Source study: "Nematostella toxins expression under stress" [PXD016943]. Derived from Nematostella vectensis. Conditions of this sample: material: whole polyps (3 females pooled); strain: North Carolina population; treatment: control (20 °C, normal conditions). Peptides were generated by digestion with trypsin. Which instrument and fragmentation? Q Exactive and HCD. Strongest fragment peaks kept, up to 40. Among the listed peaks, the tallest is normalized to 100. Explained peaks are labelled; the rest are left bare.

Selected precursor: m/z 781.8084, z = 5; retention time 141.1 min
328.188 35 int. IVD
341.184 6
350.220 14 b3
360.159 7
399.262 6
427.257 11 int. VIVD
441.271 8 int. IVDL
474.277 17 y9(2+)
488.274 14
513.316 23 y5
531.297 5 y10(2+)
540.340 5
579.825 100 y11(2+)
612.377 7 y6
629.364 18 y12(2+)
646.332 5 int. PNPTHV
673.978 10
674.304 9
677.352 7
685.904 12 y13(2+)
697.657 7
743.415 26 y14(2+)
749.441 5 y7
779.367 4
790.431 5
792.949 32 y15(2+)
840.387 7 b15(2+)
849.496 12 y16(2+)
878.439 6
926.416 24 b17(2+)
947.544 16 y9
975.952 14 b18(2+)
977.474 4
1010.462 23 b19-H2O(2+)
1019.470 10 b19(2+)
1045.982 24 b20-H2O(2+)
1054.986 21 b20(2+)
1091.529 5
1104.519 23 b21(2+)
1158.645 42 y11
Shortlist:
  IHVTFDDGDNISHDLGDVSAVIVDLVPNPTHVPIGAR (0.90)
Precursor mass error: +7.7 ppm
Intensity explained: 85%
Bonds covered: 17 of 36
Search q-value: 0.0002
Taxon: Nematostella vectensis
Measured neutral mass: 3904.006 Da
Order not shown by the fragments: I1-V3, T4-L15, G16-D17, P29-T30, P33-R37